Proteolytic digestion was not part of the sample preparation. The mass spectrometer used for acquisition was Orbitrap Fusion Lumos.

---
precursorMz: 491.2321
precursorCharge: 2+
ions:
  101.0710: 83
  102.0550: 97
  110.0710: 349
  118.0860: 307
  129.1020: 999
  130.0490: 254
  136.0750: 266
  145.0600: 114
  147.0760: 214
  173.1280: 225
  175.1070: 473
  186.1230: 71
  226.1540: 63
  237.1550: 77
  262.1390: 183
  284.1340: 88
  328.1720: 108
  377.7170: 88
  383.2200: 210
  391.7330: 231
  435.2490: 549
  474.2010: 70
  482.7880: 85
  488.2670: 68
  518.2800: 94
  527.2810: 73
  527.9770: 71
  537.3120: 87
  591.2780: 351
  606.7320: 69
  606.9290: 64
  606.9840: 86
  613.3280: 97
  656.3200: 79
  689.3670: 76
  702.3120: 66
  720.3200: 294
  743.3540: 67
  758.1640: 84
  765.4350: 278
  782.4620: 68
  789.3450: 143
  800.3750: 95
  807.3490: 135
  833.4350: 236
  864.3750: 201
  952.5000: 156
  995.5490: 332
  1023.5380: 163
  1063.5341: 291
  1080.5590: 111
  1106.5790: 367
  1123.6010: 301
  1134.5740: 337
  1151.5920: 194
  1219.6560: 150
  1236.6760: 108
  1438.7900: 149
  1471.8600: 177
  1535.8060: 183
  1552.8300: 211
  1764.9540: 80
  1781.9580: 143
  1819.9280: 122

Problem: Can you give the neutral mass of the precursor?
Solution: Taking the proton mass 1.00728 off the m/z and then multiplying by 2 gives 980.450 Da.

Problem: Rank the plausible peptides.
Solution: KM(ox)TDVESGV
Confidence: near certain, 99%

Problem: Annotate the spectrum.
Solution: 175.1070 y2; 591.2780 b5; 118.0860 y1; 720.3200 b6; 864.3750 b8; 262.1390 y3; 789.3450 b7-H2O; 807.3490 b7; 102.0550 imm(E); 800.3750 b8-CH4SO; 656.3200 b6-CH4SO; 527.2810 b5-CH4SO; 474.2010 b4-H2O; 743.3540 b7-CH4SO; 702.3120 b6-H2O

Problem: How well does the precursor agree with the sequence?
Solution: Calculation gives m/z 491.2315, hence an error of +1.2 ppm.

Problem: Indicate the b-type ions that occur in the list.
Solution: b5, b6, b7 and b8.

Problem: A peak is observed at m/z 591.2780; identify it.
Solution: At m/z 591.2780 the ion is b5, which denotes the first 5 residues (KMTDV), charge 1+.

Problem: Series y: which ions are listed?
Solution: y1, y2 and y3.